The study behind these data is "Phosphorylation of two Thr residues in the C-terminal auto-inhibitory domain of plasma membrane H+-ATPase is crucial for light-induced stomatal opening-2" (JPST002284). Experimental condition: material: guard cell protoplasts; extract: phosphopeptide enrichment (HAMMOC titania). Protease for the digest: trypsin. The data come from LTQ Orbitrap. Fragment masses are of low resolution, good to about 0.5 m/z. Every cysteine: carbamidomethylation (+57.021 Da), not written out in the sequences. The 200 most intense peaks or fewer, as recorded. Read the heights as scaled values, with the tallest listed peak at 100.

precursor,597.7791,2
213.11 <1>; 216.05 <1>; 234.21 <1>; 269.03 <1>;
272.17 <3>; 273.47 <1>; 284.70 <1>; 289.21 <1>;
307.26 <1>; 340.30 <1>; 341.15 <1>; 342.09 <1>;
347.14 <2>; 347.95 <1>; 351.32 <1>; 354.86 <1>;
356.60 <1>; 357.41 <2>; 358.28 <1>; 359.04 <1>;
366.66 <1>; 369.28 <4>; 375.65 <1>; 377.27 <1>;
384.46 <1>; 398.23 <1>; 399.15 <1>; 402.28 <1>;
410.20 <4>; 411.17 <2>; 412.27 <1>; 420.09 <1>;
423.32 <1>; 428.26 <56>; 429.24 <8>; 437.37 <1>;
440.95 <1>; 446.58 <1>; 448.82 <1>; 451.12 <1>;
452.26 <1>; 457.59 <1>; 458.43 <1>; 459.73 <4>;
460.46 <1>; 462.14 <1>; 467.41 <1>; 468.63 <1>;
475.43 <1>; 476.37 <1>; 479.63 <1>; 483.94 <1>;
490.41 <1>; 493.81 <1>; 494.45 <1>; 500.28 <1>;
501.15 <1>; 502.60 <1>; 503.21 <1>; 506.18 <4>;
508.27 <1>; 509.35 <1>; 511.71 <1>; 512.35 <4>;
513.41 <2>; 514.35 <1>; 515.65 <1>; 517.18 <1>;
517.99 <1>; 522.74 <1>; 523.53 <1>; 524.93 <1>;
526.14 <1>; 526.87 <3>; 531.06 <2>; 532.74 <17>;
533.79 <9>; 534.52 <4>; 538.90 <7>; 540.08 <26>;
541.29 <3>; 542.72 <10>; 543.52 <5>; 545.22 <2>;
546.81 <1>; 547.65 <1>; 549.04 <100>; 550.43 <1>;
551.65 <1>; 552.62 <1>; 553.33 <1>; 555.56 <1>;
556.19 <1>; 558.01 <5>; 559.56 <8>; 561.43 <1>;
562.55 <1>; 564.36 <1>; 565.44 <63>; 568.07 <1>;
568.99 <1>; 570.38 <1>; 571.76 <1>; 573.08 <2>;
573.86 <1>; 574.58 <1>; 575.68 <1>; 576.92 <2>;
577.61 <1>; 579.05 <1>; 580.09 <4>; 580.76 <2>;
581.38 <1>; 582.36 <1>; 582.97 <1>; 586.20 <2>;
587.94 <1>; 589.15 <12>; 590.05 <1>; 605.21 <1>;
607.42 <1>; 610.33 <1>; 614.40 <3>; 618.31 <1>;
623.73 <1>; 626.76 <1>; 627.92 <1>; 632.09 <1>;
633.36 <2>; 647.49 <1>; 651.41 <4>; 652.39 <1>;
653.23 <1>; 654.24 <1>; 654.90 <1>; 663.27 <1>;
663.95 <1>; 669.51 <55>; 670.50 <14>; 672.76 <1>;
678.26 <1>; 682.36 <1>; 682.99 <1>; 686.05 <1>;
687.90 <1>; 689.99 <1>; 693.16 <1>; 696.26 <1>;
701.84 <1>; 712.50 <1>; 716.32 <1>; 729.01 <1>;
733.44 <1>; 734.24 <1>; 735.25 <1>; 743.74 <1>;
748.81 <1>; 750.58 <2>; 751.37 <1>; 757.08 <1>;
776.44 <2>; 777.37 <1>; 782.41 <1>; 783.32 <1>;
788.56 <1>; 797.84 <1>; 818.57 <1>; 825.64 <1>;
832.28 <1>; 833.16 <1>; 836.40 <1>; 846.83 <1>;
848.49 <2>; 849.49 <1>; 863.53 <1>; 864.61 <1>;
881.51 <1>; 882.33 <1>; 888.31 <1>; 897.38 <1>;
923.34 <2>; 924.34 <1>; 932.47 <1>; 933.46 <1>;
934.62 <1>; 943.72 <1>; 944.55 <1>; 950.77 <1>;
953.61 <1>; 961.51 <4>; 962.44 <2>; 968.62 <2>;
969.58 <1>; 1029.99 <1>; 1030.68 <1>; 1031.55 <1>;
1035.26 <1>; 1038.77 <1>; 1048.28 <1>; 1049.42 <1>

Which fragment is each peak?
- 272.17: b2
- 428.26: b4-H3PO4
- 429.24: b4-H3PO4 isotope
- 549.04: parent-H3PO4++
- 589.15: parent-H2O++
- 651.41: y6-H2O
- 652.39: y6-H2O isotope
- 669.51: y6
- 670.50: y6 isotope
- 848.49: b7
- 849.49: b7 isotope
- 923.34: y8
- 924.34: y8 isotope
- 961.51: b8
- 962.44: b8 isotope

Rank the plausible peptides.
RDSS[+79.9663]PPQISK
ID confidence: 0.95

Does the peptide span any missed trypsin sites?
Total missed: 1 (after R1).